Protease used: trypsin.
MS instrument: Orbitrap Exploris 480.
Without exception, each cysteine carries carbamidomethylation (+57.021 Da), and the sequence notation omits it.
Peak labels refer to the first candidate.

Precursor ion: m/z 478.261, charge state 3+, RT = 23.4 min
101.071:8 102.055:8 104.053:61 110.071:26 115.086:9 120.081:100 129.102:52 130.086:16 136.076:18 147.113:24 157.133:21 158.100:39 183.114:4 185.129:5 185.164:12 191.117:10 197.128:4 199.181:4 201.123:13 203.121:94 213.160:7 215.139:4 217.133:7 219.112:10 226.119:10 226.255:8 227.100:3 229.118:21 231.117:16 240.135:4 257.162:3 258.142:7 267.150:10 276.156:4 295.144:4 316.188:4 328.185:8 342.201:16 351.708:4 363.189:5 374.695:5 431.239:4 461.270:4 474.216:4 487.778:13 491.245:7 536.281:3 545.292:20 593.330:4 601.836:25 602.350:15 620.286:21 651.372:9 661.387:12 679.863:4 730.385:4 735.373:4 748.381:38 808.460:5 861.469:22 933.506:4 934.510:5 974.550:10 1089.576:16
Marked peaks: 203.121 a2, 104.053 Imm-M, 129.102 y1-H2O, 748.381 y6, 601.836 y10^2, 147.113 y1, 861.469 y7, 229.118 internal LD, 620.286 y5, 545.292 y9^2, 342.201 internal LDL, 1089.576 y9, 130.086 y1-NH3, 231.117 b2, 487.778 y8^2, 201.123 internal LD-CO, 185.164 internal VL-CO, 974.550 y8, 651.372 y11^2, 328.185 internal VLD, 102.055 Imm-E, 101.071 Imm-Q, 258.142 y2-H2O, 491.245 y4, 213.160 internal VL, 374.695 y6^2, 363.189 y3, 276.156 y2, 474.216 y4-NH3, 431.239 y7^2, 536.281 y9-H2O^2
Top candidate: MVLDLLKEQSEK
Match probability: 99%
Not ruled out: none found
Molecular formula: C62H109N15O21S | Calculated mass: 1431.7643 Da | Intensity explained: 60% | Bond coverage: 11 of 11 | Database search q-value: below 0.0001 | Precursor neutral mass: 1431.761 Da | Residues the ladder does not order: none